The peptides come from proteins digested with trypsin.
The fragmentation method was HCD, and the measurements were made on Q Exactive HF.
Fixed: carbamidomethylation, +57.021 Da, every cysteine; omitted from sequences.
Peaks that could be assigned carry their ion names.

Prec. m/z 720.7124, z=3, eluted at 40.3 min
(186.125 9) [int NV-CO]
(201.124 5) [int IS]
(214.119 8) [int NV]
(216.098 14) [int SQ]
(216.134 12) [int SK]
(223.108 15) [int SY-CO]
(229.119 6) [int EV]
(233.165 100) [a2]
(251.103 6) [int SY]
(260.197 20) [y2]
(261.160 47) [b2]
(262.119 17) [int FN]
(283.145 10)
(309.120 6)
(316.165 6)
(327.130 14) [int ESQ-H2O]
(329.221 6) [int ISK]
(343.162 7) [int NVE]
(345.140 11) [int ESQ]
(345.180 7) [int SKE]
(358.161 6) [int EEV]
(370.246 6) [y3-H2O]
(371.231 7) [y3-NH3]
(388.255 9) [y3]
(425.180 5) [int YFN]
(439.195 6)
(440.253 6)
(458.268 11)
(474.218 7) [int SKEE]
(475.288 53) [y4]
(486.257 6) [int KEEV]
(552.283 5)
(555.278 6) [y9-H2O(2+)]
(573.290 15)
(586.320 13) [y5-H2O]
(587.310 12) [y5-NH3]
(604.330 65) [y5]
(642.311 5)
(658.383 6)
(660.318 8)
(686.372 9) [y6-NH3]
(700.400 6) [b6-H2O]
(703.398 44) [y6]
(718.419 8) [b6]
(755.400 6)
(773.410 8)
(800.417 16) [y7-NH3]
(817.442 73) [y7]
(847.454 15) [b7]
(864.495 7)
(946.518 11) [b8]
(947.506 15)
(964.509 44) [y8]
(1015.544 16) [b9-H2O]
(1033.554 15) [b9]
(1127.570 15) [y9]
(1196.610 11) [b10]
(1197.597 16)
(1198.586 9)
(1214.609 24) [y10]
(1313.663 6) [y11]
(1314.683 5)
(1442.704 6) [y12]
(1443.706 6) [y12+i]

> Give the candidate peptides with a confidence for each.
FLISKEEVSYFNVESQLK
Confidence: 0.99